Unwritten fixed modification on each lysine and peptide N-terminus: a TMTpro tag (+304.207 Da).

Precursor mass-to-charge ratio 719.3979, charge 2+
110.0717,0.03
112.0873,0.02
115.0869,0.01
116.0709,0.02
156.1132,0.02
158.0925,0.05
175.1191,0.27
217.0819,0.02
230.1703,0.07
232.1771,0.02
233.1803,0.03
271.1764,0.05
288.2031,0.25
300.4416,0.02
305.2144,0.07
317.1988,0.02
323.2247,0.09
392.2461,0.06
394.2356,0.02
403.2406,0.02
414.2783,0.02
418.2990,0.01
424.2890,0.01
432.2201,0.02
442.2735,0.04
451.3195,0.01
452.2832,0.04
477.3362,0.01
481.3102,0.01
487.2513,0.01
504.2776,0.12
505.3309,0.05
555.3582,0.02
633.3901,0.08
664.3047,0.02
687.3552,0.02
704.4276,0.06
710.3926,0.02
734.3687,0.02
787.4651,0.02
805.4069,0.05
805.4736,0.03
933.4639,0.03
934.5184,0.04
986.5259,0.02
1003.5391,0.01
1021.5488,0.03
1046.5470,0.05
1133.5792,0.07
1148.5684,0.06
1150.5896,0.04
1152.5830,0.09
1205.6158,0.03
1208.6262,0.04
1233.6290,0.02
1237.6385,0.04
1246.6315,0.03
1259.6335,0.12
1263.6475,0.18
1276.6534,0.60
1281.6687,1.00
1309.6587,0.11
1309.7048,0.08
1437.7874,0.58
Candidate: SLQATESELR, confident, 99%
Monoisotopic mass: 1436.7796 Da
Precursor error: +1.2 ppm
Share of listed intensity explained: 40%
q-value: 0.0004
Taxon: Homo sapiens
Measured neutral mass: 1436.781 Da
Order not shown by the fragments: none
Peak labels: R-NH3 immonium = 112.0873; y1-NH3 = 158.0925; y1 = 175.1191; y2-NH3 = 271.1764; y2 = 288.2031; tag ion = 305.2144; b1 = 392.2461; a2 = 477.3362; y4-NH3 = 487.2513; y4 = 504.2776; b2 = 505.3309; b3 = 633.3901; b4 = 704.4276; parent-H2O++ = 710.3926; y6 = 734.3687; b5-H2O = 787.4651; y7 = 805.4069; b5 = 805.4736; y8 = 933.4639; b6 = 934.5184; b7-H2O = 1003.5391; b7 = 1021.5488; y9 = 1046.5470; b8 = 1150.5896; parent = 1437.7874

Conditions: The biological source of the sample is Homo sapiens. Protein digestion was performed with trypsin. The instrument was Q Exactive HF-X. Fragment m/z values are singly charged equivalents where a charge could be assigned, and as recorded otherwise.